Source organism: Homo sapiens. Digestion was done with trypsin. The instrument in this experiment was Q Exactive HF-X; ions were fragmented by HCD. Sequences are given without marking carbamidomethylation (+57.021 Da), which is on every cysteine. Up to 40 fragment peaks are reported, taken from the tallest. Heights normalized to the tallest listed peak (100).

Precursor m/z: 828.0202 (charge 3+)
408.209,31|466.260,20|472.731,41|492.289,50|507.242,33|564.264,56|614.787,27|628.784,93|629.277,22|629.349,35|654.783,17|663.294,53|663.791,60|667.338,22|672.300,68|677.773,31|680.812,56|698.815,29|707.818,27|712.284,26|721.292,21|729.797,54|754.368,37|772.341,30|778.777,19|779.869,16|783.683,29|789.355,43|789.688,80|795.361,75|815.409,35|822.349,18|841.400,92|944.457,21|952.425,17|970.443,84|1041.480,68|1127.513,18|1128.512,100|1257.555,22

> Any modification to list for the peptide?
Yes (a heavy SILAC label on R2, phosphorylation on S9 and a SILAC label on K21).

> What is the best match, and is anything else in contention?
TR(+6.02)LDHGEES(+79.97)NESAESSSNWEK(+4.03)
Certainty: 0.99

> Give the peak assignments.
y3+ at 466.260, y5+ at 667.338, y6+ at 754.368, y7+ at 841.400, y8+ at 970.443, y9+ at 1041.480, y10+ at 1128.512, y11+ at 1257.555, y11++ at 629.277, b4+ at 492.289, b5+ at 629.349, b7+ at 815.409, b7++ at 408.209, b8+ at 944.457, b8++ at 472.731, b11++ at 677.773, b12++ at 721.292, y8-H2O+ at 952.425, b9-H3PO4++ at 507.242, b10-H3PO4+ at 1127.513, b10-H3PO4++ at 564.264, b11-H3PO4++ at 628.784, b12-H3PO4++ at 672.300, b12-H2O++ at 712.284, b13-H3PO4++ at 707.818, b14-H3PO4++ at 772.341, precursor-H3PO4+++ at 795.361, precursor-NH3+++ at 822.349

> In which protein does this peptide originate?
SWI/SNF-related matrix-associated actin-dependent regulator of chromatin subfamily A containing DEAD/H box 1 (SMARCAD1, Q9H4L7), residues 231 to 251.

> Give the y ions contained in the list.
y3, y5, y6, y7, y8, y9, y10 and y11.

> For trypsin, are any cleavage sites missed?
None.

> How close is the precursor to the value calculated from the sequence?
The calculated m/z comes out at 828.0182, for an error of +2.5 ppm.